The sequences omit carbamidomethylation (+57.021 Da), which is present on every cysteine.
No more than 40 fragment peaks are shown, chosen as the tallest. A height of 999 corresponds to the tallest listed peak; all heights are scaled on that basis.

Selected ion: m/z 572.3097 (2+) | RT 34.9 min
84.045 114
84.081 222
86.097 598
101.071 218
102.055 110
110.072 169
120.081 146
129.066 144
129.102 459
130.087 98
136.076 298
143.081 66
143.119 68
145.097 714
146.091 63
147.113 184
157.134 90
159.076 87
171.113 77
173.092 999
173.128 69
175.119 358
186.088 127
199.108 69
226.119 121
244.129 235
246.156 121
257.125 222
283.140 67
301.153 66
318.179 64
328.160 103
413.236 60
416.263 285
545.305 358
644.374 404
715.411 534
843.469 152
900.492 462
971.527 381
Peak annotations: 175.119 [y1], 246.156 [y2], 416.263 [y4], 545.305 [y5], 644.374 [y6], 715.411 [y7], 843.469 [y8], 900.492 [y9], 971.527 [y10], 173.092 [b2], 244.129 [b3], 301.153 [b4], 413.236 [y8-H2O 2+], 226.119 [b3-H2O], 283.140 [b4-H2O], 145.097 [a2], 129.066 [int AG], 143.081 [int AA], 143.119 [int AV-CO], 171.113 [int AV], 186.088 [int GQ], 257.125 [int AGQ], 328.160 [int AAGQ], 84.045 [imm. E-H2O], 86.097 [imm. L/I], 101.071 [imm. Q], 102.055 [imm. E]
Leading candidate: TAAGQAVEGIAR
Reliability: near certain
Modifications: none; Calculated mass: 1142.6044 Da; Matched intensity: 78%; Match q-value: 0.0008; Protein match: ATP synthase F0 sector subunit C (atpH, D1J793); Position in protein: 30-41; Peptide ends: one end was not made by the enzyme

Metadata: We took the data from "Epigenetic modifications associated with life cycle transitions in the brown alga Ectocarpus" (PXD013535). The analysed material came from Ectocarpus siliculosus. The sample: strain: Ec32; material: histones from isolated nuclei; extract: acid-extracted histones, SDS-PAGE gel band, protease digest. Peptides were generated by digestion with trypsin. Recorded with HCD fragmentation (instrument: Q Exactive HF-X).